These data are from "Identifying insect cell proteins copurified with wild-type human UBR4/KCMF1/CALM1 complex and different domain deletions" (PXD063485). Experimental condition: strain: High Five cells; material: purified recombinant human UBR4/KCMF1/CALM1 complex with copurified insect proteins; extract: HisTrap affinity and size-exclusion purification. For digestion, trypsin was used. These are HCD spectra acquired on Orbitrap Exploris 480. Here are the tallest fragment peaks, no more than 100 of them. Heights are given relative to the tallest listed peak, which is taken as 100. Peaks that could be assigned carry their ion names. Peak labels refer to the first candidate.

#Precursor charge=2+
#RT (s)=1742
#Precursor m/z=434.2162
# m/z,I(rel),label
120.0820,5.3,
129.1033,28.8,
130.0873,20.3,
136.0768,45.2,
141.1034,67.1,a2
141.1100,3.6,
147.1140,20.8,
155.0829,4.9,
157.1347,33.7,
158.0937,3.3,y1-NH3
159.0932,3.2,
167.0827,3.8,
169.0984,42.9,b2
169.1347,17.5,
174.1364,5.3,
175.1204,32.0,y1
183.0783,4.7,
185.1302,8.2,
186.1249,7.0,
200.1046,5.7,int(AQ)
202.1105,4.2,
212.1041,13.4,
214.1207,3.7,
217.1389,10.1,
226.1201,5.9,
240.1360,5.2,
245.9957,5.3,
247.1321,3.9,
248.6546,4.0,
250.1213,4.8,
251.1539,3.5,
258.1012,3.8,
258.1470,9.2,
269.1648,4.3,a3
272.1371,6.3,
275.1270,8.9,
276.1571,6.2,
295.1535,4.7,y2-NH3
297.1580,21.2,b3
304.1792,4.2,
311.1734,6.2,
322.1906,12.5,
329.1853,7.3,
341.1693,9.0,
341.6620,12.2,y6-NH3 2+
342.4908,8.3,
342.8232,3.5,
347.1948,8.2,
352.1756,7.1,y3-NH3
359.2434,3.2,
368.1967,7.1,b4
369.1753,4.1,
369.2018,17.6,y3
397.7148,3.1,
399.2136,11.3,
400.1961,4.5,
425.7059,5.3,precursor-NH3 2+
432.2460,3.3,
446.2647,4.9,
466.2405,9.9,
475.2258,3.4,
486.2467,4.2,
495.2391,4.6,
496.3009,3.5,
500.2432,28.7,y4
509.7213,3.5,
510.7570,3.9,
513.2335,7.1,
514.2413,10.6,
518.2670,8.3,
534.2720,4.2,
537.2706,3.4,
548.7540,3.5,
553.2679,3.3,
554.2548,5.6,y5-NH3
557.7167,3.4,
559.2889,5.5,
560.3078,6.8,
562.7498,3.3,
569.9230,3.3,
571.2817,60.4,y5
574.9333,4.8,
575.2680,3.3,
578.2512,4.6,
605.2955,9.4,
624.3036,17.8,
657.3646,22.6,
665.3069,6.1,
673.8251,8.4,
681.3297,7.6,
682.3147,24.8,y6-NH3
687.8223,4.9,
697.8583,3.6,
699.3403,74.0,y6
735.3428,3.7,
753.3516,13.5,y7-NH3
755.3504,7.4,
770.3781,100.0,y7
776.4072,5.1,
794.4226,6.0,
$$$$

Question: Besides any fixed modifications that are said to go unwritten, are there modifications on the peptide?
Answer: None.

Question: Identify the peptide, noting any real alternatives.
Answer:
1. PAQAMGHR 0.99

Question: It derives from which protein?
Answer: Large ribosomal subunit protein eL33 (LOC113493012, A0A7E5VE68), residues 142 to 149.

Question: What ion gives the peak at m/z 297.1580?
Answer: For m/z 297.1580, the assignment is b3: the first 3 residues (PAQ), charge 1+.